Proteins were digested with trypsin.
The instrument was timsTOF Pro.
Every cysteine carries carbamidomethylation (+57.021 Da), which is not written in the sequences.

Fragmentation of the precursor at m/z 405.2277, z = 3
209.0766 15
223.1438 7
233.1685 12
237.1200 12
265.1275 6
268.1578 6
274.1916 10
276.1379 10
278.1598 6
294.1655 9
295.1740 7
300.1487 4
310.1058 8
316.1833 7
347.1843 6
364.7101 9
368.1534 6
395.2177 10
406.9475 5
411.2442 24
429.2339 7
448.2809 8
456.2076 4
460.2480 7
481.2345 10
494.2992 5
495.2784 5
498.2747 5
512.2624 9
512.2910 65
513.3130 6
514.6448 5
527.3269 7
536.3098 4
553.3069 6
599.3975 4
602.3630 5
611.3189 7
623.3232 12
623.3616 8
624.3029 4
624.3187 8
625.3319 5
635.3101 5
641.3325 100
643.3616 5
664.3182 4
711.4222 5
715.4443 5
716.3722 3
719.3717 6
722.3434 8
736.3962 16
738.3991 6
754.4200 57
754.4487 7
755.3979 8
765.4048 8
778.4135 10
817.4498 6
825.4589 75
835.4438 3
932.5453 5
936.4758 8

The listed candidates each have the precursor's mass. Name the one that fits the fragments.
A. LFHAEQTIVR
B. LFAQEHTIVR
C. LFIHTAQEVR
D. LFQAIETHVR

Answer: D, LFQAIETHVR. The matched b and y ions number 1 for A, 3 for B, 1 for C and 7 for D.

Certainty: very high
Fragment ions:
  233.1685 a2
  274.1916 y2
  368.1534 int ETH
  411.2442 y3
  460.2480 b4
  481.2345 int IETH
  512.2910 y4
  623.3232 y5-H2O
  624.3029 y5-NH3
  641.3325 y5
  736.3962 y6-H2O
  754.4200 y6
  825.4589 y7
  936.4758 y8-NH3